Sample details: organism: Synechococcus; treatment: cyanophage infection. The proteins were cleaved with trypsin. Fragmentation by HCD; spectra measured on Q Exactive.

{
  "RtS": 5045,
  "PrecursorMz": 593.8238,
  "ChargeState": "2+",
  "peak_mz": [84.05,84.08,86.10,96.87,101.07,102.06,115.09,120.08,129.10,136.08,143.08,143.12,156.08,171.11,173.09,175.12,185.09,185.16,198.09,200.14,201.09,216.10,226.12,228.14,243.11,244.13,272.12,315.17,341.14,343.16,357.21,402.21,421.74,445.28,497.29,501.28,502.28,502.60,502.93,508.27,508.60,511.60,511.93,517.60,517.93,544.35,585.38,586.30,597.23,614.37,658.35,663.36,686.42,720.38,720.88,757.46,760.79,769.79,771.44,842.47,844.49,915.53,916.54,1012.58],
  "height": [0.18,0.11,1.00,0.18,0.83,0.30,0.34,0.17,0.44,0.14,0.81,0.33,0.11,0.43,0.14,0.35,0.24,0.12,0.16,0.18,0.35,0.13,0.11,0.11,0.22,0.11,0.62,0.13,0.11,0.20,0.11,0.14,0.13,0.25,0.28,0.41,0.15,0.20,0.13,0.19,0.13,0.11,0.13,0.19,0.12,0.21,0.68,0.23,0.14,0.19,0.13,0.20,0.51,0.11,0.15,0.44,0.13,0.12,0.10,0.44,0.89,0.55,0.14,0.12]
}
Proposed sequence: AAEASATPLTVR 99%
Theoretical neutral mass: 1185.6354 Da
Precursor error: -1.9 ppm
Matched intensity: 42%
Bonds covered: 7 of 11
Precursor neutral mass: 1185.633 Da
Order not fixed by the main ion series: P8-V11
Ions assigned: 84.05 is immonium E-H2O, 86.10 is immonium L/I, 102.06 is immonium E, 115.09 is a2, 143.08 is b2, 175.12 is y1, 244.13 is a3, 272.12 is b3, 315.17 is a4, 343.16 is b4, 585.38 is y5, 686.42 is y6, 757.46 is y7, 844.49 is y8, 915.53 is y9